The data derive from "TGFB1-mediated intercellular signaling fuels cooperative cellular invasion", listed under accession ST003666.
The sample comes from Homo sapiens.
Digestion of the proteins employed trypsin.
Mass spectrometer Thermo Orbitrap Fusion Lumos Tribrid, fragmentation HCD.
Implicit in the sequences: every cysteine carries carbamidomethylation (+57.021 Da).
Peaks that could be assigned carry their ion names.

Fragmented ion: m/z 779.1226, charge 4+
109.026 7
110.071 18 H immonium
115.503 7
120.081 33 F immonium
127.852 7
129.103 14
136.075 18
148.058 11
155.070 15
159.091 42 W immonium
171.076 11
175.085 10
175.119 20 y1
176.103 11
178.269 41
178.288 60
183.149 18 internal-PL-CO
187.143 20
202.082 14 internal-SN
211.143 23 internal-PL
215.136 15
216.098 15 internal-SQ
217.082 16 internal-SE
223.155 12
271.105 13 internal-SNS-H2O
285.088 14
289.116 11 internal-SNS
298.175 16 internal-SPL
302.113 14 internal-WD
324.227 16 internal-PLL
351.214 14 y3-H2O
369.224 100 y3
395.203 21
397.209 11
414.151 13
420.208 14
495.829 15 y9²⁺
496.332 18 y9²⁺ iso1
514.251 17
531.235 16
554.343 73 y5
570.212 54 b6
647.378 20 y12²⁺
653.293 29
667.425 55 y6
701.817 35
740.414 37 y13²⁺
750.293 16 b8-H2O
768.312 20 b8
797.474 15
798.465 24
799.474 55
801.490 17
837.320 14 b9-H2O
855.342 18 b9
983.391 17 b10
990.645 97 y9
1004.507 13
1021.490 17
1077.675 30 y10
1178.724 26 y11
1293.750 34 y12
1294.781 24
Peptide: GAGSHCPTSQSESNSFWDTSPLLLGKPPR 0.90
Mods: only the fixed ones; Chemical formula: C134H205N39O45S; Error: -1.9 ppm; Bond coverage: 13 of 28; Order not shown by the fragments: G1-C6, P7-T8, S11-F16, P21-L23, G25-K26